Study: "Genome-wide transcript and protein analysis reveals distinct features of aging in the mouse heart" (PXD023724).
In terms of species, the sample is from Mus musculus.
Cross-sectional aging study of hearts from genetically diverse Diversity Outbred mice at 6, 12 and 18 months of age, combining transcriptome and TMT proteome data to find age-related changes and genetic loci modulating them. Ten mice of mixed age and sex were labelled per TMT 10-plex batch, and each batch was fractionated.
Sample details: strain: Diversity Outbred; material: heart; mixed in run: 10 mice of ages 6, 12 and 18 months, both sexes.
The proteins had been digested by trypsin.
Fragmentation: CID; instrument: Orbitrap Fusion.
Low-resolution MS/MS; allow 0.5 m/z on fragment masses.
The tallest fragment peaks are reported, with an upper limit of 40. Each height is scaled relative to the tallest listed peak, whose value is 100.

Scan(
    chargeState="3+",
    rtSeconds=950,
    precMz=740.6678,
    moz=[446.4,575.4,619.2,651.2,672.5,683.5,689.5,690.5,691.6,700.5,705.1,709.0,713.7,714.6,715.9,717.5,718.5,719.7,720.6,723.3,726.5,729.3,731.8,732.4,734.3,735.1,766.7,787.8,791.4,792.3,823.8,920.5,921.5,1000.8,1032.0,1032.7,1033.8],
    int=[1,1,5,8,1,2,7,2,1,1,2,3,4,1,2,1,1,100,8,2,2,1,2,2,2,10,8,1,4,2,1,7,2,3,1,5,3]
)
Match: [+229.1629]-SEESEEPM[+15.9949]ETDQNAK[+229.1629] + a sodium ion in place of a proton (+21.982 Da) (site open)
Posterior probability: 35%
Fragment annotation: 651.2 y9++ | 689.5 y4 | 690.5 y4 isotope | 709.0 b10++ | 735.1 parent-H2O+++ | 766.7 b11++ | 791.4 b5 | 792.3 b5 isotope | 920.5 b6 | 921.5 b6 isotope